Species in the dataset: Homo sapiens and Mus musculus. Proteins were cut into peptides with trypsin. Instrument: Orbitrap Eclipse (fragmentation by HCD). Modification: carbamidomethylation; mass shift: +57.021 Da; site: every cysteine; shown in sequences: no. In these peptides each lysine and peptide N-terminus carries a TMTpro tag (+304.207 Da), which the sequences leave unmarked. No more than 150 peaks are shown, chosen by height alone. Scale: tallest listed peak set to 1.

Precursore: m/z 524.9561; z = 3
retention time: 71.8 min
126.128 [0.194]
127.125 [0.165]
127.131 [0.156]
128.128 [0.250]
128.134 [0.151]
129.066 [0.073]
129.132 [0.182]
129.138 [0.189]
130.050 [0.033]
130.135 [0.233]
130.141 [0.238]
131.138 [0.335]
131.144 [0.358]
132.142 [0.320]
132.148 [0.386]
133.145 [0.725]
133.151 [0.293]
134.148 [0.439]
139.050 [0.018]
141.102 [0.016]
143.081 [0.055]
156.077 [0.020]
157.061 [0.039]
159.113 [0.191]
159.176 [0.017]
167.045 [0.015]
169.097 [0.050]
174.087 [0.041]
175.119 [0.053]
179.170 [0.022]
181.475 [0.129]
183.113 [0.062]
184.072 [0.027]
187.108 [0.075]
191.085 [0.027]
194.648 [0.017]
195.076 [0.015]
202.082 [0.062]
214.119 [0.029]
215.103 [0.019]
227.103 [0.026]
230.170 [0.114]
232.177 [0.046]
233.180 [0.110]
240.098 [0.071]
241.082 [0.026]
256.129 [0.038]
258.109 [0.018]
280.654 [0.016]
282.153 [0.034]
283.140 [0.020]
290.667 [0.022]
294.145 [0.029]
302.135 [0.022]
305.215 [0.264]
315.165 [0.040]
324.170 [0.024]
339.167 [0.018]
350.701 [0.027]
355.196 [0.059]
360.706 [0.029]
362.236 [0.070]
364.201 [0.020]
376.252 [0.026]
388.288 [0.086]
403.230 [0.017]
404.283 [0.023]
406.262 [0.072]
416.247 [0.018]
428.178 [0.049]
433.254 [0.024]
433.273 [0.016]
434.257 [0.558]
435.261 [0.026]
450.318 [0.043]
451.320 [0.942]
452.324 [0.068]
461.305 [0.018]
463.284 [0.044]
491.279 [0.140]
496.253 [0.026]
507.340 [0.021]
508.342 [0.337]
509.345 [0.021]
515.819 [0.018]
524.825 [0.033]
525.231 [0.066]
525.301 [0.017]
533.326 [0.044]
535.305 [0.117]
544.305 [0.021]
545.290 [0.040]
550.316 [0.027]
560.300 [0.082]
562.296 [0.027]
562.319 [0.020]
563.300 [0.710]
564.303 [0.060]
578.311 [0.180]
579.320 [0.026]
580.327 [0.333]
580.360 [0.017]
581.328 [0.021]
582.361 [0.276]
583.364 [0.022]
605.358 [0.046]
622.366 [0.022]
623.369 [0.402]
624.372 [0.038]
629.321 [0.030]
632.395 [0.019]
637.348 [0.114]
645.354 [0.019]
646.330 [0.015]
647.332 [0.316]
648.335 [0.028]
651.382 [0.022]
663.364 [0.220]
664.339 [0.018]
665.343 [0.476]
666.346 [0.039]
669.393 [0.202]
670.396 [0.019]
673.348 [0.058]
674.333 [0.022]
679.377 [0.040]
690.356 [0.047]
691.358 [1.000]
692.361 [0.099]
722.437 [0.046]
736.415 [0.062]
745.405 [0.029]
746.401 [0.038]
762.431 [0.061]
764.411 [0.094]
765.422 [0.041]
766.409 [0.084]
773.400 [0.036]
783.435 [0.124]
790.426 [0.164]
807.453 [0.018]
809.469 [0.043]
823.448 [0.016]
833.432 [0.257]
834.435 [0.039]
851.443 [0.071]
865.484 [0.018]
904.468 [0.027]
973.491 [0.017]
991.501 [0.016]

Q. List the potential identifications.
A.
1. EEQVNSMK (99%)

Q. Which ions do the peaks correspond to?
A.
691.358	b3
451.320	y1
133.145	tag reporter
563.300	b2
434.257	b1
134.148	tag reporter
132.148	tag reporter
131.144	tag reporter
131.138	tag reporter
132.142	tag reporter
133.151	tag reporter
582.361	y2
305.215	tag ion
128.128	tag reporter
130.141	tag reporter
130.135	tag reporter
663.364	a3
669.393	y3
126.128	tag reporter
129.138	tag reporter
129.132	tag reporter
127.125	tag reporter
790.426	b4
127.131	tag reporter
128.134	tag reporter
783.435	y4
535.305	a2
692.361	b3 13C
766.409	y4-NH3
406.262	a1
240.098	int. EQ-H2O
452.324	y1 13C
202.082	int. NS
762.431	a4
564.303	b2 13C
673.348	b3-H2O
765.422	y4-H2O
174.087	int. NS-CO
545.290	b2-H2O
773.400	b4-NH3
214.119	int. VN
904.468	b5
184.072	int. NS-H2O
435.261	b1 13C
674.333	b3-NH3
651.382	y3-H2O
583.364	y2 13C
670.396	y3 13C
865.484	y5-NH3
258.109	int. EQ
973.491	b6-H2O
991.501	b6